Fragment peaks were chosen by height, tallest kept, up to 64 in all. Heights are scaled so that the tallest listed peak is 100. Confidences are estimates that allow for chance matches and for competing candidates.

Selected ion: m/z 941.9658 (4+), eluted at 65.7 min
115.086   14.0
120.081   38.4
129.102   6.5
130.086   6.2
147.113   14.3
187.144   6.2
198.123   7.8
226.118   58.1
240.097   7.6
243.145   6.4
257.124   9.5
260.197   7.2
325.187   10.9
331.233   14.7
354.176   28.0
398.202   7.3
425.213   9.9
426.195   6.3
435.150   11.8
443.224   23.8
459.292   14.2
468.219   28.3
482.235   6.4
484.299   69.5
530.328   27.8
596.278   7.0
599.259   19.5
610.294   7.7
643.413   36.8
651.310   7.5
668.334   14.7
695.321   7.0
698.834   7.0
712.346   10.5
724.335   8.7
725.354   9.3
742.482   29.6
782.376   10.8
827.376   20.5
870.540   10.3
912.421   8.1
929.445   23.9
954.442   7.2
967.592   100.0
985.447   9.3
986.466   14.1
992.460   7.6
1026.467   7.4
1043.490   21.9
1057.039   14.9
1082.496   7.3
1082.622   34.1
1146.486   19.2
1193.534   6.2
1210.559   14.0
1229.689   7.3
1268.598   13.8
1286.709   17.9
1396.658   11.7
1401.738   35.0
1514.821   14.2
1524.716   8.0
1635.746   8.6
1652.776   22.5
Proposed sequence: LAGSNPQGGFGGPQQQQPQQNMLN[Deamidated]GFDPQVLAQALK (0.90)
Monoisotopic mass: 3763.8377 Da
Error: -0.9 ppm
Backbone bonds with an ion: 25 of 35
Precursor neutral mass: 3763.834 Da
Residues the ladder does not order: L1-N5, P6-Q7, P13-Q14, P18-M22
Assigned peaks: 147.113 (y1), 260.197 (y2), 331.233 (y3), 459.292 (y4), 530.328 (y5), 643.413 (y6), 742.482 (y7), 870.540 (y8), 967.592 (y9), 484.299 (y9++), 1082.622 (y10), 1229.689 (y11), 1286.709 (y12), 1401.738 (y13), 1514.821 (y14), 1057.039 (y19++), 443.224 (b5), 668.334 (b7), 725.354 (b8), 782.376 (b9), 929.445 (b10), 986.466 (b11), 1043.490 (b12), 1268.598 (b14), 1396.658 (b15), 1524.716 (b16), 1652.776 (b17), 129.102 (y1-H2O), 130.086 (y1-NH3), 425.213 (b5-H2O), 426.195 (b5-NH3), 651.310 (b7-NH3), 912.421 (b10-NH3), 1026.467 (b12-NH3), 1635.746 (b17-NH3), 198.123 (int(PQ-CO)), 226.118 (int(PQ)), 257.124 (int(QQ)), 325.187 (int(PQV)), 354.176 (int(PQQ)), 435.150 (int(N[Deamidated]GFD)), 468.219 (int(PQQN)), 482.235 (int(PQQQ)), 599.259 (int(PQQNM)), 610.294 (int(PQQQQ)), 712.346 (int(PQQNML)), 120.081 (imm F)

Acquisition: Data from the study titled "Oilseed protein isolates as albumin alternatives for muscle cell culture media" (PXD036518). Recorded for this sample: organism: Brassica napus; material: rapeseed protein isolate; extract: alkaline extraction, acid precipitation, soluble at pH 7.2, ultrafiltration 3 kDa. Protease for the digest: trypsin. Instrument: Orbitrap Exploris 480; fragmentation: HCD.